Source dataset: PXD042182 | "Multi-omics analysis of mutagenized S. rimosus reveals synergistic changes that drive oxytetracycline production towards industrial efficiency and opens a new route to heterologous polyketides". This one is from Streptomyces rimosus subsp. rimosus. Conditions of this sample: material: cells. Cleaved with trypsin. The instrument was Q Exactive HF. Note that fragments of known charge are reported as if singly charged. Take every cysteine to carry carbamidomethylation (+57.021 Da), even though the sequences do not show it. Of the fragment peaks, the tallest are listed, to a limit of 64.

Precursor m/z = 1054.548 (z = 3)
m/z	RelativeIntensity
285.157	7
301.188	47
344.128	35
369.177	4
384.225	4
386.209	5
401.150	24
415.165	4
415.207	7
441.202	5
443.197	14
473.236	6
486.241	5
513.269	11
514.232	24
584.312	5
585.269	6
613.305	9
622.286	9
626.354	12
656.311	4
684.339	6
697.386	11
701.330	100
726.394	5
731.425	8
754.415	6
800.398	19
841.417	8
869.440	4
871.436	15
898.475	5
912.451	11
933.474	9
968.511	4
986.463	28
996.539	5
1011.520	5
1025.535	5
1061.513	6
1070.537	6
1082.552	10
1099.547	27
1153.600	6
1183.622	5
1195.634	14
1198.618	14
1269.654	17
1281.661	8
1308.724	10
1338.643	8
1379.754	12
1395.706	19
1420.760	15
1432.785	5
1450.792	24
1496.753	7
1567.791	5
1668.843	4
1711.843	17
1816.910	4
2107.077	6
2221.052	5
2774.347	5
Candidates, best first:
1. GAALAEIAN[Deamidated]GVGGLLAAPMDVAVLDAVPMGDPGK [95%]
Bond coverage: 21 of 33
Organism: Streptomyces rimosus
Precursor neutral mass: 3160.622 Da
Identified fragments: y3 = 301.188, int PMD = 344.128, b5 = 384.225, int PMGD = 401.150, int APMD = 415.165, int PMDV = 443.197, y5 = 473.236, b6 = 513.269, int PMDVA = 514.232, int PMDVAV = 613.305, b7 = 626.354, b8 = 697.386, y7 = 701.330, y8 = 800.398, b10 = 869.440, y9 = 871.436, b11 = 968.511, y10 = 986.463, b12 = 1025.535, b13 = 1082.552, y11 = 1099.547, b14 = 1195.634, y12 = 1198.618, y13 = 1269.654, b15 = 1308.724, b16 = 1379.754, b17-H2O = 1432.785, b17 = 1450.792, y17 = 1711.843